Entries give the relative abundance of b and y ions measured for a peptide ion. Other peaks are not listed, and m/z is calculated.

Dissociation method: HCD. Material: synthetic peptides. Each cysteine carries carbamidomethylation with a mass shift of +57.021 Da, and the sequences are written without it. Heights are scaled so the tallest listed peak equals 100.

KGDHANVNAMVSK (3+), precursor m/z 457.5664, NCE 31
[147.113] 37.38 (y1)
[186.124] 12.00 (b2)
[219.608] 23.22 (b4²⁺)
[234.145] 100.00 (y2)
[255.127] 16.75 (b5²⁺)
[301.151] 4.05 (b3)
[312.148] 76.95 (b6²⁺)
[333.213] 52.15 (y3)
[361.683] 19.53 (b7²⁺)
[374.705] 2.34 (y7²⁺)
[418.704] 27.47 (b8²⁺)
[438.210] 57.03 (b4)
[454.223] 52.83 (b9²⁺)
[464.254] 39.92 (y4)
[509.247] 19.62 (b5)
[519.743] 6.12 (b10²⁺)
[535.291] 59.86 (y5)
[535.774] 8.18 (y10²⁺)
[593.288] 2.41 (y11²⁺)
[612.793] 4.98 (b12²⁺)
[621.798] 22.00 (y12²⁺)
[623.290] 38.01 (b6)
[649.334] 83.40 (y6)
[722.358] 13.85 (b7)
[748.402] 22.33 (y7)
[836.401] 3.74 (b8)
[862.445] 18.20 (y8)
[907.438] 14.54 (b9)
[933.482] 5.88 (y9)
[1038.479] 8.03 (b10)

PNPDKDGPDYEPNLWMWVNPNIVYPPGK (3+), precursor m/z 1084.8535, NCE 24
[147.113] 1.41 (y1)
[212.103] 14.18 (b2)
[301.187] 7.42 (y3)
[398.240] 100.00 (y4)
[424.183] 2.51 (b4)
[492.779] 2.30 (y9²⁺)
[552.278] 2.25 (b5)
[561.303] 13.67 (y5)
[614.759] 1.72 (b11²⁺)
[660.372] 4.63 (y6)
[667.305] 3.35 (b6)
[692.375] 4.97 (y12²⁺)
[720.307] 4.30 (b13²⁺)
[776.849] 11.08 (b14²⁺)
[869.889] 14.11 (b15²⁺)
[935.409] 17.03 (b16²⁺)
[936.406] 10.61 (b9)
[984.551] 29.25 (y9)
[1013.024] 7.47 (y17²⁺)
[1028.449] 12.60 (b17²⁺)
[1077.546] 2.56 (y18²⁺)
[1077.983] 15.45 (b18²⁺)
[1098.594] 35.57 (y10)
[1135.005] 13.73 (b19²⁺)
[1197.663] 15.06 (y11)
[1228.512] 12.54 (b11)
[1297.094] 2.58 (b22²⁺)
[1346.629] 4.61 (b23²⁺)
[1383.742] 15.72 (y12)
[1428.160] 14.14 (b24²⁺)
[1514.782] 11.27 (y13)
[1552.691] 2.46 (b14)
[1553.724] 2.67 (b27²⁺)
[1700.862] 3.48 (y14)

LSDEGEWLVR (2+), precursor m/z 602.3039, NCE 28
[175.119] 17.65 (y1)
[201.123] 35.69 (b2)
[274.187] 15.73 (y2)
[316.150] 13.99 (b3)
[387.271] 16.58 (y3)
[444.732] 0.81 (y7²⁺)
[445.193] 7.54 (b4)
[502.246] 2.31 (y8²⁺)
[545.762] 4.70 (y9²⁺)
[573.351] 35.21 (y4)
[631.257] 3.27 (b6)
[702.393] 15.04 (y5)
[759.415] 78.32 (y6)
[817.336] 3.02 (b7)
[888.457] 35.64 (y7)
[930.420] 1.81 (b8)
[1003.484] 100.00 (y8)
[1029.489] 2.04 (b9)
[1090.516] 85.89 (y9)

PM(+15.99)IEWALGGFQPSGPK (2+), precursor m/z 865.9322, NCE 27
[147.113] 2.93 (y1)
[244.166] 9.16 (y2)
[245.095] 93.41 (b2)
[301.187] 11.22 (y3)
[358.180] 51.90 (b3)
[388.219] 2.87 (y4)
[485.272] 68.46 (y5)
[487.222] 61.91 (b4)
[613.330] 9.53 (y6)
[673.301] 20.43 (b5)
[744.339] 30.27 (b6)
[760.399] 10.47 (y7)
[817.406] 26.07 (y15²⁺)
[817.420] 26.07 (y8)
[857.423] 39.43 (b7)
[874.442] 100.00 (y9)
[914.444] 6.38 (b8)
[971.466] 3.01 (b9)
[987.526] 59.28 (y10)
[1058.563] 59.38 (y11)
[1118.534] 3.69 (b10)
[1244.642] 41.53 (y12)
[1373.685] 22.92 (y13)
[1486.769] 25.20 (y14)

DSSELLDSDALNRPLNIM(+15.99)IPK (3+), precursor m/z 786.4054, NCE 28
[147.113] 5.01 (y1)
[203.066] 10.63 (b2)
[244.166] 28.47 (y2)
[290.098] 3.34 (b3)
[357.250] 2.43 (y3)
[419.141] 26.83 (b4)
[532.225] 23.33 (b5)
[549.329] 5.48 (y9²⁺)
[606.350] 5.57 (y10²⁺)
[645.309] 6.62 (b6)
[662.892] 4.38 (y11²⁺)
[698.411] 13.02 (y12²⁺)
[731.412] 2.99 (y6)
[755.924] 9.88 (y13²⁺)
[799.440] 31.18 (y14²⁺)
[844.496] 2.89 (y7)
[856.954] 100.00 (y15²⁺)
[913.496] 98.73 (y16²⁺)
[941.549] 3.37 (y8)
[970.038] 48.17 (y17²⁺)
[1034.559] 11.15 (y18²⁺)
[1078.075] 8.36 (y19²⁺)

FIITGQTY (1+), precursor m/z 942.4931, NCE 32
[182.081] 17.48 (y1)
[261.160] 100.00 (b2)
[283.129] 26.44 (y2)
[374.244] 25.05 (b3)
[411.187] 7.34 (y3)
[475.292] 20.90 (b4)
[532.313] 5.41 (b5)
[569.257] 10.64 (y5)
[660.372] 4.84 (b6)
[682.341] 3.86 (y6)
[761.419] 4.27 (b7)

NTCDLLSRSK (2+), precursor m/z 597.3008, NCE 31
[147.113] 6.70 (y1)
[216.098] 30.30 (b2)
[234.145] 7.50 (y2)
[376.129] 9.22 (b3)
[390.246] 8.72 (y3)
[409.740] 1.83 (y7²⁺)
[477.278] 51.17 (y4)
[489.755] 45.83 (y8²⁺)
[491.155] 15.71 (b4)
[540.279] 53.22 (y9²⁺)
[590.362] 53.96 (y5)
[604.240] 5.76 (b5)
[703.446] 50.59 (y6)
[818.473] 70.12 (y7)
[978.504] 100.00 (y8)
[1047.489] 2.18 (b9)
[1079.551] 3.27 (y9)

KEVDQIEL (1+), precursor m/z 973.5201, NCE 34
[132.102] 1.52 (y1)
[258.145] 31.69 (b2)
[261.145] 4.73 (y2)
[357.213] 73.78 (b3)
[374.229] 7.26 (y3)
[472.240] 100.00 (b4)
[502.287] 4.55 (y4)
[600.299] 60.84 (b5)
[713.383] 90.23 (b6)
[842.425] 37.16 (b7)

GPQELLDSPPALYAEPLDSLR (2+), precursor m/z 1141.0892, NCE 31
[175.119] 9.90 (y1)
[283.140] 17.43 (b3)
[375.235] 23.25 (y3)
[412.183] 22.94 (b4)
[525.267] 19.78 (b5)
[638.351] 18.54 (b6)
[700.399] 45.85 (y6)
[721.388] 19.52 (y13²⁺)
[753.378] 12.63 (b7)
[822.417] 7.95 (y15²⁺)
[829.441] 11.43 (y7)
[840.410] 19.46 (b8)
[900.479] 16.60 (y8)
[1063.542] 19.38 (y9)
[1112.578] 4.24 (y20²⁺)
[1176.626] 6.90 (y10)
[1247.663] 5.78 (y11)
[1344.716] 21.95 (y12)
[1441.769] 100.00 (y13)
[1528.801] 34.91 (y14)
[1643.828] 25.78 (y15)
[1756.912] 12.70 (y16)

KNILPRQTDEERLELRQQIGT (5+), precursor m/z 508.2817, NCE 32
[120.066] 71.01 (y1)
[177.087] 25.81 (y2)
[243.145] 5.36 (b2)
[290.171] 2.14 (y3)
[356.229] 13.65 (b3)
[361.737] 3.04 (b6²⁺)
[469.313] 4.74 (b4)
[491.267] 1.70 (y12³⁺)
[494.267] 4.33 (b12³⁺)
[529.304] 1.77 (y9²⁺)
[533.804] 13.73 (b9²⁺)
[574.976] 10.12 (b14³⁺)
[598.325] 21.38 (b10²⁺)
[662.846] 2.88 (b11²⁺)
[664.704] 10.18 (b16³⁺)
[702.389] 6.87 (y6)
[707.391] 100.00 (b17³⁺)
[736.397] 31.97 (y12²⁺)
[750.077] 6.53 (b18³⁺)

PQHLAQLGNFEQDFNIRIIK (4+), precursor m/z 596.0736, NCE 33
[147.113] 69.19 (y1)
[187.144] 27.66 (y3²⁺)
[226.119] 20.10 (b2)
[238.634] 17.86 (b4²⁺)
[260.197] 20.58 (y2)
[274.153] 23.49 (b5²⁺)
[338.182] 89.01 (b6²⁺)
[363.178] 49.24 (b3)
[476.262] 27.22 (b4)
[480.257] 15.92 (b9²⁺)
[529.382] 24.22 (y4)
[547.299] 60.69 (b5)
[573.835] 40.84 (y9²⁺)
[638.356] 55.22 (y10²⁺)
[675.357] 66.41 (b6)
[711.891] 41.89 (y11²⁺)
[768.912] 25.71 (y12²⁺)
[788.441] 51.42 (b7)
[797.423] 100.00 (y13²⁺)
[845.463] 21.20 (b8)
[1018.604] 19.78 (y8)
[1146.663] 27.22 (y9)